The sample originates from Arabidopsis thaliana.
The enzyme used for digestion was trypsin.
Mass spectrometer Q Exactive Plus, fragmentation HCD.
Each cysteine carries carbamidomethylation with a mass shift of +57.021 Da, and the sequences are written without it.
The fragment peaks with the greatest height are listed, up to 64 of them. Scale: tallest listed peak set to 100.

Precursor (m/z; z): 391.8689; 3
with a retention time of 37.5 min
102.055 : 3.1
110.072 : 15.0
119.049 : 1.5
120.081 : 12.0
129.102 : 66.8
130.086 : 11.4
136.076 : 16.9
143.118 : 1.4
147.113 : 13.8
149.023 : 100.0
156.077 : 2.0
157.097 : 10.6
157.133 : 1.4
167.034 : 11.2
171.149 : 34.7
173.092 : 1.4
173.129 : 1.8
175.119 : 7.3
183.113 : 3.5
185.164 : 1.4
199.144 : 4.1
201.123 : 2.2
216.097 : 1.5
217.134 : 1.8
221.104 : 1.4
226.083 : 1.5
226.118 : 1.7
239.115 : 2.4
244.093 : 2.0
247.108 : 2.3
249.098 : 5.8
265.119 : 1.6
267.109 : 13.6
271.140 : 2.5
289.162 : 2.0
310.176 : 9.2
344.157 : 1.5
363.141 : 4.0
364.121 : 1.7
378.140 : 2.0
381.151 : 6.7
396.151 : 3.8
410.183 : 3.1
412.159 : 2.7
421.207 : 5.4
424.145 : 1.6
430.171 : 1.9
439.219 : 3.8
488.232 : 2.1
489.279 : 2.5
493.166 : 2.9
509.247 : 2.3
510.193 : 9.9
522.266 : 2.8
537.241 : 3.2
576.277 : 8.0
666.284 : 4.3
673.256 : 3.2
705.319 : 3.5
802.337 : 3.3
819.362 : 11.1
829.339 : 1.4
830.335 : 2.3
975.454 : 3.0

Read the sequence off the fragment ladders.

Precursor record: m/z 391.8689 | charge 3+ | neutral mass 1172.585 Da.

The y ions, taken from the C-terminus, build up from water plus a proton (19.018):
y1 147.113: +128.095 = K
y2 310.176: +163.063 = Y
y3 439.219: +129.043 = E
y4 576.277: +137.058 = H
y5 705.319: +129.042 = E
y6 819.362: +114.043 = N
y(n) 975.454: +156.092 = maybe R, or G + V; order not shown
Last y -> MH+ (whole peptide): 198.14 = a mass that would fit V + V

Together the steps give <198.14><156.092>NEHEYK, with each open stretch written as its mass.

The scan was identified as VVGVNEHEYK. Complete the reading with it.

- VV: calculated 198.137, observed 198.14
- GV: calculated 156.090, observed 156.092
Its calculated mass is 1172.583 Da, and the precursor gives 1172.585.

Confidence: very high, 99%
Peak annotations: y(1) at 147.113, y(2) at 310.176, y(3) at 439.219, y(4) at 576.277, y(5) at 705.319, y(6) at 819.362, y(6) 2+ at 410.183, y(8) at 975.454, y(8) 2+ at 488.232, b(2) at 199.144, y(1)-H2O at 129.102, y(1)-NH3 at 130.086, y(3)-H2O at 421.207, y(5)-H2O 2+ at 344.157, y(6)-NH3 at 802.337, a(2) at 171.149, int(GVN) at 271.140, int(NEH-H2O) at 363.141, int(EHE-H2O) at 378.140, int(NEH) at 381.151, int(EHE) at 396.151, int(HEY-H2O) at 412.159, int(HEY) at 430.171, int(NEHE) at 510.193, imm. E at 102.055, imm. H at 110.072, imm. Y at 136.076